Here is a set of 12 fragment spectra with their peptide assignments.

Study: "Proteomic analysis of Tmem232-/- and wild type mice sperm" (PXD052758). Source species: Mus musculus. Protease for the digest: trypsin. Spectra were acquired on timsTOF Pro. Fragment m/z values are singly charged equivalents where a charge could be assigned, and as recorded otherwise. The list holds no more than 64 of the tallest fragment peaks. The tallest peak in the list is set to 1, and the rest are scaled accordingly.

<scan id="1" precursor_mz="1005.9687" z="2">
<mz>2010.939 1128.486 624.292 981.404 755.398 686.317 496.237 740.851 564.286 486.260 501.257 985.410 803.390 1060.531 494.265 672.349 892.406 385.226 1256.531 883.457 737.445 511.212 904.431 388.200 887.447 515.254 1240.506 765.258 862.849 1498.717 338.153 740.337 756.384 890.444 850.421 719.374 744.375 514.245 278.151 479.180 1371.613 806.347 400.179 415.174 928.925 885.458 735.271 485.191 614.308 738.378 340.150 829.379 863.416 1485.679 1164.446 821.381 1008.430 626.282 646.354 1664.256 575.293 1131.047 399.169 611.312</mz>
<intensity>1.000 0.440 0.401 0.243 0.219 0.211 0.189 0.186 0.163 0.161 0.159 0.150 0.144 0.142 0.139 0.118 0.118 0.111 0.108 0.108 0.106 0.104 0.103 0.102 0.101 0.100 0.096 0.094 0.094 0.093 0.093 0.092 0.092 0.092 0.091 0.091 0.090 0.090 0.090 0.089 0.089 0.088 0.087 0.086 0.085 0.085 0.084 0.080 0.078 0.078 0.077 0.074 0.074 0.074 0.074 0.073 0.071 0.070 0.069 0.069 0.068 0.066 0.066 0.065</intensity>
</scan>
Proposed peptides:
* ELDGVQLQFC[+57.0215]EQGTQMK (confidence 0.90)
PTMs: carbamidomethylation on C10 | Calculated monoisotopic mass: 2009.9187 Da | Mass error: +2.1 ppm | Explained intensity: 31% | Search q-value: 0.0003 | From protein: Golgb1 protein (Golgb1, B2RWW2) | Order taken from the database: E1-V5, Q6-L7, E11-Q12, G13-Q15, M16-K17
Peak labels:
  278.151 y2
  564.286 y5
  821.381 y7
  981.404 y8
  1128.486 y9
  1256.531 y10
  514.245 b5
  755.398 b7
  883.457 b8
  388.200 y3-H2O
  740.337 y12-H2O++
  340.150 b3-H2O
  496.237 b5-H2O
  624.292 b6-H2O
  738.378 b7-NH3
  400.179 internal DGVQ

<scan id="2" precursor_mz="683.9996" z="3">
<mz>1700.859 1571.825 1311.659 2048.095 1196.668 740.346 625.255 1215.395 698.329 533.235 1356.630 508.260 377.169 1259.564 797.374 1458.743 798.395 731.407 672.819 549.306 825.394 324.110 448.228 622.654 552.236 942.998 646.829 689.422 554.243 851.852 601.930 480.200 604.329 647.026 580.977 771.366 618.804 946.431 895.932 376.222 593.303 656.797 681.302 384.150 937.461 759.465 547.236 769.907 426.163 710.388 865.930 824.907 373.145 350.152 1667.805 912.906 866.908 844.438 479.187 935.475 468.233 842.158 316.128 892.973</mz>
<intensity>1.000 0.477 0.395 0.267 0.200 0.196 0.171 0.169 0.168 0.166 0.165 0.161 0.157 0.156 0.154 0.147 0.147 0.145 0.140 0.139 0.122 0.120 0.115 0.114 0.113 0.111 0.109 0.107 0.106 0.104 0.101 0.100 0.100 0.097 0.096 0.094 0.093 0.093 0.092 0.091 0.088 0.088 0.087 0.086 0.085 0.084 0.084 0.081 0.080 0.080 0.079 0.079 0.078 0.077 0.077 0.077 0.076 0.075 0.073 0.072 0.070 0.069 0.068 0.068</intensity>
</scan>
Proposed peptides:
* YWEIFPNTFRC[+57.0215]VYVR (confidence 0.85)
PTMs: carbamidomethylation on C11 | Calculated monoisotopic mass: 2048.9931 Da | Mass error: -7.9 ppm | Explained intensity: 26% | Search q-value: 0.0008 | From protein: Decorin (Dcn, P28654) | Order taken from the database: Y1-W2, P6-R15
Peak labels:
  1311.659 y10
  1458.743 y11
  1571.825 y12
  1700.859 y13
  350.152 b2
  479.187 b3
  935.475 y14-NH3++

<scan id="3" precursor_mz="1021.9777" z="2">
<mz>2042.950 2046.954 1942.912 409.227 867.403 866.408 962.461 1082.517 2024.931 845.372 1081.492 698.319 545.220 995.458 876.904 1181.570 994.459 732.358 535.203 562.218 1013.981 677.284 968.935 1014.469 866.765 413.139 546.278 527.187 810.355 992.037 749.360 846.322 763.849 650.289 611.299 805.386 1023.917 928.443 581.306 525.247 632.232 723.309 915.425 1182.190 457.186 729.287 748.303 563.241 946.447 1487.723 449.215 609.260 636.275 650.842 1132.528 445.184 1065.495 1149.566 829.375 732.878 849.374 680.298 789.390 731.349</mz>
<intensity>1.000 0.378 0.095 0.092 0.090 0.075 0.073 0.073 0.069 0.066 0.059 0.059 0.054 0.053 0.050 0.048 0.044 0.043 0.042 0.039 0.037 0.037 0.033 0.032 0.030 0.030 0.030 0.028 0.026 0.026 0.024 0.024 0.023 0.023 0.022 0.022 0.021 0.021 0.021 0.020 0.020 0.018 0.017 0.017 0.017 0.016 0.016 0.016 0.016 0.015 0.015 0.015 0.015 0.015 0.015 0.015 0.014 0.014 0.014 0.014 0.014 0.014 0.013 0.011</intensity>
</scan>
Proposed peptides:
* GFSSSNPSVVSQPASSDPHR (confidence 0.90)
PTMs: none | Calculated monoisotopic mass: 2041.9453 Da | Mass error: -2.2 ppm | Explained intensity: 53% | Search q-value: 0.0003 | From protein: Disabled homolog 2 (Dab2, P98078) | Order taken from the database: G1-S5, S8-V10, P13-A14, S16-D17, P18-R20
Peak labels:
  409.227 y3
  611.299 y5
  698.319 y6
  866.408 y8
  994.459 y9
  1081.492 y10
  732.358 y14++
  789.390 y15++
  677.284 b7
  962.461 b10
  680.298 y6-H2O
  849.374 y8-NH3
  867.403 y17-H2O++
  562.218 b6-H2O
  845.372 b9-H2O
  2042.950 precursor
  995.458 y9 iso1

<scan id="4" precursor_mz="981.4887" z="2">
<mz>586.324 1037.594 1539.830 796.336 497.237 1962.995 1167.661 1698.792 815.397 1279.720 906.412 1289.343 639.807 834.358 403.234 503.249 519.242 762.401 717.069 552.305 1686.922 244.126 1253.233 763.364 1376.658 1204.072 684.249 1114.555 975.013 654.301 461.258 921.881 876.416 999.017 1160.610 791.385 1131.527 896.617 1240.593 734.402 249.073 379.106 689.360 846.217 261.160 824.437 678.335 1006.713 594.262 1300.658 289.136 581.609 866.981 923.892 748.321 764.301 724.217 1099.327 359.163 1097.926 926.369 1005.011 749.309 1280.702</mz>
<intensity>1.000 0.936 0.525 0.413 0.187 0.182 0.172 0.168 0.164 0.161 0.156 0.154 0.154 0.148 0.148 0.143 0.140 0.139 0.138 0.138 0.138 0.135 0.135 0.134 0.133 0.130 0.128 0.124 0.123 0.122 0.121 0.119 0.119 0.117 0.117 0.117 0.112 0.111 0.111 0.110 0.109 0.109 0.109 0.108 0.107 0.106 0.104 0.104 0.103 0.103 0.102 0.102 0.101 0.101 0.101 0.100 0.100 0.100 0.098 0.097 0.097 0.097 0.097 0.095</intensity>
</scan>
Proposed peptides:
* DC[+57.0215]FPYLEPLGAIPDVQK (confidence 0.90)
PTMs: carbamidomethylation on C2 | Calculated monoisotopic mass: 1960.9605 Da | Mass error: +1.2 ppm | Explained intensity: 34% | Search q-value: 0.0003 | From protein: Inactive phospholipase C-like protein 1 (Plcl1, Q3USB7) | Order taken from the database: D1-C2, P4-Y5, P8-I12, P13-K17
Peak labels:
  586.324 y5
  1037.594 y10
  1279.720 y12
  1539.830 y14
  1686.922 y15
  796.336 b6
  1376.658 b12
  503.249 internal PYLE

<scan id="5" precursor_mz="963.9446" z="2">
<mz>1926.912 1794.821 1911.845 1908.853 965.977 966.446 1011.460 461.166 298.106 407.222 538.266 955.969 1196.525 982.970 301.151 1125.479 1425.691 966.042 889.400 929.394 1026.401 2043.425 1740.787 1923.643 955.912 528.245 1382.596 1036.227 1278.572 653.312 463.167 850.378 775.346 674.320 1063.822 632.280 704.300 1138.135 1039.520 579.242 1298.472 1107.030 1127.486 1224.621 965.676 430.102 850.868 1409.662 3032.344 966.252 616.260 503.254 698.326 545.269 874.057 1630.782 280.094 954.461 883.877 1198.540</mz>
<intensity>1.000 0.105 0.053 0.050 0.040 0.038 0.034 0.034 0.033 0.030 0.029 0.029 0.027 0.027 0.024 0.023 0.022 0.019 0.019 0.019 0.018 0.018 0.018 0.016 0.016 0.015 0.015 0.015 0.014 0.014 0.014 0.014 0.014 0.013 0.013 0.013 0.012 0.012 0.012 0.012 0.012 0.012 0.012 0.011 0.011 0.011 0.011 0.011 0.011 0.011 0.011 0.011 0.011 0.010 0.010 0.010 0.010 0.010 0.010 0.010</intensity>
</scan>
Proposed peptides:
* SVNLMEQNSNNSAMPYK (confidence 0.90)
PTMs: none | Calculated monoisotopic mass: 1925.8611 Da | Mass error: +7.0 ppm | Explained intensity: 10% | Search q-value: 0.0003 | From protein: Supervillin (Svil, Q8K4L3) | Order taken from the database: S1-V2, L4-M5, S9-A13, P15-K17
Peak labels:
  407.222 y3
  538.266 y4
  1011.460 y9
  1125.479 y10
  1382.596 y12
  1740.787 y15
  301.151 b3
  545.269 b5
  674.320 b6
  528.245 b5-NH3

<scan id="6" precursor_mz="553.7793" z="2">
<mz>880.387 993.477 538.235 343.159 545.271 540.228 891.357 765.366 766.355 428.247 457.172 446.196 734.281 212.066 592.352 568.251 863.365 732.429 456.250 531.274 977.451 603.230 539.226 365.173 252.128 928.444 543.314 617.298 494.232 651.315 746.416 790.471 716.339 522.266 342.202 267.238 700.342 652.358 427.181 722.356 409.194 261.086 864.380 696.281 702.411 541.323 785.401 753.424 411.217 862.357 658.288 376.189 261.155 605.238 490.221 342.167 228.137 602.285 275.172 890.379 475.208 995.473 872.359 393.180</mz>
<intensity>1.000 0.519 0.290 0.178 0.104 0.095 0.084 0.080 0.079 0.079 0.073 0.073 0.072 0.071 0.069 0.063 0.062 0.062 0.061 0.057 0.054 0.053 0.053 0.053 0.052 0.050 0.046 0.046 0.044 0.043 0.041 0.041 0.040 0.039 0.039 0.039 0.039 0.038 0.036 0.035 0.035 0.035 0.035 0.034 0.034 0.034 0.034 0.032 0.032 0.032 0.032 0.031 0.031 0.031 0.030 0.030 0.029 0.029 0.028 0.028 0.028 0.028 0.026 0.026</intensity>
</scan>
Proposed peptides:
* ILDNLMEMK (confidence 0.99)
PTMs: none | Calculated monoisotopic mass: 1105.5512 Da | Mass error: -6.4 ppm | Explained intensity: 51% | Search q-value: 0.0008 | From protein: Sec1 family domain-containing protein 1 (Scfd1, Q8BRF7) | Order taken from the database: M6-K9
Peak labels:
  538.235 y4
  651.315 y5
  765.366 y6
  880.387 y7
  993.477 y8
  342.202 b3
  456.250 b4
  863.365 y7-NH3
  428.247 a4
  545.271 precursor-NH3++
  343.159 internal LDN

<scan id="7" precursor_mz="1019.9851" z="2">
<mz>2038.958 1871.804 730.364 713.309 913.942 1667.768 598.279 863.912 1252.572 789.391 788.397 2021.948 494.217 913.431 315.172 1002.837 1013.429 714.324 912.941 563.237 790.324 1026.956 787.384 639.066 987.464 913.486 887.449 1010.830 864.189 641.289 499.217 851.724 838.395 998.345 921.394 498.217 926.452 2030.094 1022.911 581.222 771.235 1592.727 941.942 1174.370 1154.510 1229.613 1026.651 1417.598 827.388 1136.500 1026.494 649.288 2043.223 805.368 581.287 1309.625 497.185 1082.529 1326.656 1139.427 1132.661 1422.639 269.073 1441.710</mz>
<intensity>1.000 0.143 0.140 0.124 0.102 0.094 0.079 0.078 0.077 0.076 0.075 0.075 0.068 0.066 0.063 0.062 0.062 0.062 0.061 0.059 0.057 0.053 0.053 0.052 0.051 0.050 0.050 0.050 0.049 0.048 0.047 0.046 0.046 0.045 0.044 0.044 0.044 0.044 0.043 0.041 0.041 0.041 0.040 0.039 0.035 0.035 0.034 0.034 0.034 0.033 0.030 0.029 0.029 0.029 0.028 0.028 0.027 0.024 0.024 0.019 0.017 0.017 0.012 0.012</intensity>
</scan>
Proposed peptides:
* SQVGPEDPQSQVGPEQAASK (confidence 0.90)
PTMs: none | Calculated monoisotopic mass: 2037.9603 Da | Mass error: -2.3 ppm | Explained intensity: 43% | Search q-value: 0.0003 | From protein: Opioid growth factor receptor (Ogfr, Q99PG2) | Order taken from the database: S1-V3, P5-E6, Q9-V12, P14-K20
Peak labels:
  730.364 y7
  787.384 y8
  1229.613 y12
  1326.656 y13
  1441.710 y14
  1667.768 y16
  315.172 b3
  598.279 b6
  713.309 b7
  1252.572 b12
  1309.625 b13
  921.394 b9-NH3
  1136.500 b11-NH3
  2038.958 precursor

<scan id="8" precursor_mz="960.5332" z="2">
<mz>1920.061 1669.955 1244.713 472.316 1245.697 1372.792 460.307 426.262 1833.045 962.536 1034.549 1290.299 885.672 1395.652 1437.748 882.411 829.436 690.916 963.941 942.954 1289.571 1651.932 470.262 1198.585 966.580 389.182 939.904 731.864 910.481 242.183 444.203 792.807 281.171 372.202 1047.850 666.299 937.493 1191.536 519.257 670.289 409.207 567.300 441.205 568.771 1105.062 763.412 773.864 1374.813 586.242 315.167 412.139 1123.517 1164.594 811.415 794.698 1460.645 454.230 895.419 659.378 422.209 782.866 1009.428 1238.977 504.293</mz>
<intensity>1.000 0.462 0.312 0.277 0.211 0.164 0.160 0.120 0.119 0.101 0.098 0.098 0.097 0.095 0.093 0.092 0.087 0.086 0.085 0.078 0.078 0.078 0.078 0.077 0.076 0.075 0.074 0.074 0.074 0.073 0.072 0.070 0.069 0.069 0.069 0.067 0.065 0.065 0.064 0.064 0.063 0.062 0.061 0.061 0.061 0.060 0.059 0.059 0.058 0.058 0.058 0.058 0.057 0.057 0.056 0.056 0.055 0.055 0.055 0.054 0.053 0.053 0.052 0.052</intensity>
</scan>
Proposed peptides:
* SYPSLKPLGGYVADLLAR (confidence 0.90)
PTMs: none | Calculated monoisotopic mass: 1919.0516 Da | Mass error: +0.1 ppm | Explained intensity: 39% | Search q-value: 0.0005 | From protein: Dynein axonemal heavy chain 3 (Dnah3, Q8BW94) | Order taken from the database: P3-L5, P7-L8, G9-D14, L15-R18
Peak labels:
  472.316 y4
  1034.549 y10
  1244.713 y12
  1372.792 y13
  1669.955 y16
  1833.045 y17
  1651.932 y16-H2O
  829.436 b16-NH3++
  1920.061 precursor

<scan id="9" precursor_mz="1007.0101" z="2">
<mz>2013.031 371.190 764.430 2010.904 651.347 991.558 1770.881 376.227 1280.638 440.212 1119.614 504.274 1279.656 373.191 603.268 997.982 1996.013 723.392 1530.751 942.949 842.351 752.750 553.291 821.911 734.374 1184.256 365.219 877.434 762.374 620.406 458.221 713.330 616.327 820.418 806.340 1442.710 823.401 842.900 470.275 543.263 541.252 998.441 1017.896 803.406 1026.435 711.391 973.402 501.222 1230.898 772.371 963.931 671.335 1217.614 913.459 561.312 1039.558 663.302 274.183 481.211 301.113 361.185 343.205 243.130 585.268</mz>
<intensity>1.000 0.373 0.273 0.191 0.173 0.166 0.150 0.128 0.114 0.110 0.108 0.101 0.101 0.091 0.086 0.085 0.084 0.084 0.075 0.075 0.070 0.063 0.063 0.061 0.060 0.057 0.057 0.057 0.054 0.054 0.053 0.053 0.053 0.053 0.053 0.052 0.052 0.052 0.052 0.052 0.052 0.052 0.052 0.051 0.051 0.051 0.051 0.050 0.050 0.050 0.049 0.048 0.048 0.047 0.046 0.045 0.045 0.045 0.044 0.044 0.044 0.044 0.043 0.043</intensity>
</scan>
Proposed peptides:
* IEQLSYC[+57.0215]QQVLFETVR (confidence 0.98)
PTMs: carbamidomethylation on C7 | Calculated monoisotopic mass: 2012.0037 Da | Mass error: +1.0 ppm | Explained intensity: 32% | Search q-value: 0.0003 | From protein: Cytochrome P450 20A1 (Cyp20a1, Q8BKE6) | Order taken from the database: I1-E2, L4-S5, Q9-V10, E13-T14, V15-R16
Peak labels:
  274.183 y2
  504.274 y4
  651.347 y5
  764.430 y6
  991.558 y8
  1119.614 y9
  1279.656 y10
  1442.710 y11
  821.911 y13++
  1770.881 y14
  243.130 b2
  371.190 b3
  734.374 b6
  877.434 y14-NH3++
  553.291 b5-H2O
  458.221 internal EQLS

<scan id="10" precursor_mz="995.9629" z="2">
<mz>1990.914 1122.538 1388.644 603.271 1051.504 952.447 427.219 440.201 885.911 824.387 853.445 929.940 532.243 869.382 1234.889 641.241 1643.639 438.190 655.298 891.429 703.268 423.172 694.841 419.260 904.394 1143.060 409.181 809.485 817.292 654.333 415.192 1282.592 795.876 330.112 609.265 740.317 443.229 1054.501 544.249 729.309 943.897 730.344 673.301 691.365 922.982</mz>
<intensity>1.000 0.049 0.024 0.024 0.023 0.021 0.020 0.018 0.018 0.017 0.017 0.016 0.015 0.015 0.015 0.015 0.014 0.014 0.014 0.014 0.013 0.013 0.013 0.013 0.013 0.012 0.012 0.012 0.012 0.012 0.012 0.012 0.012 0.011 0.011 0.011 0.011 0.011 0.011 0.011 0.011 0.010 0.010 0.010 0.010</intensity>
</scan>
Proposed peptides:
* IASEMAHEAVELTSSEMR (confidence 0.90)
PTMs: none | Calculated monoisotopic mass: 1989.9136 Da | Mass error: -1.2 ppm | Explained intensity: 73% | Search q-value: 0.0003 | Order taken from the database: I1-E4, H7-E8, E11-T13, S14-R18
Peak labels:
  609.265 y5
  952.447 y8
  1051.504 y9
  1122.538 y10
  1388.644 y12
  730.344 y13++
  795.876 y14++
  532.243 b5
  603.271 b6
  869.382 b8
  1990.914 precursor

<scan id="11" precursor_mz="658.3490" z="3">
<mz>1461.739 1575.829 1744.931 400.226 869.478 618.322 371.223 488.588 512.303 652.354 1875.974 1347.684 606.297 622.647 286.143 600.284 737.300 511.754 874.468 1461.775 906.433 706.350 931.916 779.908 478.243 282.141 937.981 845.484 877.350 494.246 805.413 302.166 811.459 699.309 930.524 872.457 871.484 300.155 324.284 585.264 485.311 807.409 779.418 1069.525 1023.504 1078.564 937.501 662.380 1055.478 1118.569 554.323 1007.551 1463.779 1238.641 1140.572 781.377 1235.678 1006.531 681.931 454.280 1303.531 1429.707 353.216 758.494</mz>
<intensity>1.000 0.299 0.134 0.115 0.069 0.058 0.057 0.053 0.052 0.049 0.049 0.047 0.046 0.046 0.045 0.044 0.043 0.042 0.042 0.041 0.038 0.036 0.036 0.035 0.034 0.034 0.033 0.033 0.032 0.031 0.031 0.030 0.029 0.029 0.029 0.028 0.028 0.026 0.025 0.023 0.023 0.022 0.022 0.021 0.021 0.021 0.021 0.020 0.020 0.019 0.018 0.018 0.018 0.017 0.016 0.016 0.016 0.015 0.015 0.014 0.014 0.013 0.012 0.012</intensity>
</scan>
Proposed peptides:
* VEGIIPESAAHLSDFLFK (confidence 0.90)
PTMs: none | Calculated monoisotopic mass: 1972.0306 Da | Mass error: -2.7 ppm | Explained intensity: 46% | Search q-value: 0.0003 | From protein: StAR-related lipid transfer protein 6 (Stard6, P59096) | Order taken from the database: P6-E7, S8-A10, L12-D14, F15-K18
Peak labels:
  554.323 y4
  869.478 y7
  1006.531 y8
  618.322 y11++
  1461.739 y13
  1744.931 y16
  937.501 y17++
  286.143 b3
  512.303 b5
  1347.684 y12-NH3
  807.409 b8-H2O
  652.354 precursor-H2O+++
  300.155 internal EGI

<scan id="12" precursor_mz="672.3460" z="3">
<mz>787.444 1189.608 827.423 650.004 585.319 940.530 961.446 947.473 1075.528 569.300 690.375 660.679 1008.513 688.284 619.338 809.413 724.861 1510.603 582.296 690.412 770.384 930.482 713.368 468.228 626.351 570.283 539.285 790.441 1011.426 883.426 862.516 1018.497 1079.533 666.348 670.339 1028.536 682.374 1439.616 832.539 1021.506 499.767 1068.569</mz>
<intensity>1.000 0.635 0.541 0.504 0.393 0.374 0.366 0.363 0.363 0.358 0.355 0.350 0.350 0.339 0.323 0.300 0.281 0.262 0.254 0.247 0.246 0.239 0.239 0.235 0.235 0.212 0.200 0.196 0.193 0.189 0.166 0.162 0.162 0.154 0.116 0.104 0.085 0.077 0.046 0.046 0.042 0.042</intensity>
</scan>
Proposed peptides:
* QSVIGDINIGAC[+57.0215]PAMLDLK (confidence 0.90)
PTMs: carbamidomethylation on C12 | Calculated monoisotopic mass: 2014.0227 Da | Mass error: -3.3 ppm | Explained intensity: 34% | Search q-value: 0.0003 | From protein: Acyl-Coenzyme A binding domain containing 7 (Acbd7, A0A2I3BRA0) | Order taken from the database: Q1-N8, M15-K19
Peak labels:
  619.338 y5
  690.375 y6
  787.444 y7
  947.473 y8
  1018.497 y9
  1075.528 y10
  827.423 b8
  1068.569 b11
  582.296 b6-H2O
  809.413 b8-H2O
  666.348 precursor-H2O+++